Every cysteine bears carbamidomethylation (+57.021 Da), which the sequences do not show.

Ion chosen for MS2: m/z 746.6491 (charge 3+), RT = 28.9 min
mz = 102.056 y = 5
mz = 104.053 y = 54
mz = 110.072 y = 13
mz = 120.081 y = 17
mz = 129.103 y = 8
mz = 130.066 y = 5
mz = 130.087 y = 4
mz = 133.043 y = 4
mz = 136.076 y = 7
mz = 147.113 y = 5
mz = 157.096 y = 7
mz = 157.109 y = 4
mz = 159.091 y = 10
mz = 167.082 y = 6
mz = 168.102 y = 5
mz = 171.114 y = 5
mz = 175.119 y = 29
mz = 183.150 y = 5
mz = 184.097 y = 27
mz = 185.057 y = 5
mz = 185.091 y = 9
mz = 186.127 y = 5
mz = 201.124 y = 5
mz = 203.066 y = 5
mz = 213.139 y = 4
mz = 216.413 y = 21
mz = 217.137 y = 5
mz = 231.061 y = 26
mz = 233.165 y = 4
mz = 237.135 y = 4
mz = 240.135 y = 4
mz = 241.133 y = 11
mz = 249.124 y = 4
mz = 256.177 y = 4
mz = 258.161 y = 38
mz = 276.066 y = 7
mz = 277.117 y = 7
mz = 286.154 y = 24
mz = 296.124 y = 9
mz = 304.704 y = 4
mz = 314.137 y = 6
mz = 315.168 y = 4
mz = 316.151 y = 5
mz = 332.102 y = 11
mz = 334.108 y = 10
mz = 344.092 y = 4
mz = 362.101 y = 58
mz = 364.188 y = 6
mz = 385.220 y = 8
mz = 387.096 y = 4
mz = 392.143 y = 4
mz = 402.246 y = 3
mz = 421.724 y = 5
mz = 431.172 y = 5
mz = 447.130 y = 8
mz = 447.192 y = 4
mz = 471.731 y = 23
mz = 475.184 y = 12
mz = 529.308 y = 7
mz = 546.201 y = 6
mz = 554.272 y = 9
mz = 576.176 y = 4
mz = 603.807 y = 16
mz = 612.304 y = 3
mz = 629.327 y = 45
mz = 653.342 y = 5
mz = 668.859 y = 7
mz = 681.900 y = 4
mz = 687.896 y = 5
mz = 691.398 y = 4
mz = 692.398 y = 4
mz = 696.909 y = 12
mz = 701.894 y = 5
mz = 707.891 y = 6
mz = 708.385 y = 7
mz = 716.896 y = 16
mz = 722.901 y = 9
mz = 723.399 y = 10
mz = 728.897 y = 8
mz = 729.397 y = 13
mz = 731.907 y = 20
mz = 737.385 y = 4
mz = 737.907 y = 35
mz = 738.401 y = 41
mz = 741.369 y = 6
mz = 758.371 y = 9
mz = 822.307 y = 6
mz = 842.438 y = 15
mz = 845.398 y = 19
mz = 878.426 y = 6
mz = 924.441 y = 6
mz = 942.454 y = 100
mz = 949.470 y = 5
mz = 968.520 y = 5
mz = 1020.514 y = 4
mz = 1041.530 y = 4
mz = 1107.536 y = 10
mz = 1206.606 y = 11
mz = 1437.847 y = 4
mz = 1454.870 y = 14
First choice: DDMIFEDCGNVPSEPK[+100.0160]ER (99%)
Modified residues: succinylation on K16
Molecular formula: C92H140N24O37S2
Monoisotopic mass: 2236.9253 Da
Share of listed intensity explained: 45%
Protein match: Sodium/potassium-transporting ATPase subunit beta-1 (Atp1b1, P14094)
Residues: 119-136
Species: Mus musculus
Neutral mass: 2236.925 Da
Annotation: 942.454 is y7 | 362.101 is b3 | 104.053 is Imm-M | 629.327 is y4 | 175.119 is y1 | 231.061 is b2 | 286.154 is y2-H2O | 471.731 is y7++ | 845.398 is y6 | 120.081 is Imm-F | 475.184 is b4 | 332.102 is internal CGN | 334.108 is a3 | 296.124 is internal PSE-H2O | 758.371 is y5 | 447.130 is internal DCGN | 924.441 is y7-H2O | 314.137 is internal PSE | 203.066 is a2 | 431.172 is internal CGNV | 102.056 is Imm-E | 315.168 is y4++ | 157.109 is y1-H2O | 133.043 is Imm-C(cam) | 1041.530 is y8 | 344.092 is b3-H2O | 392.143 is internal FED | 447.192 is a4 | 612.304 is y4-NH3

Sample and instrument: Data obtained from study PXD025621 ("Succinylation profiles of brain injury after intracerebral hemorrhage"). The sample is from Mus musculus. Cleavage enzyme: trypsin. MS2 spectra: HCD, acquired on Q Exactive HF.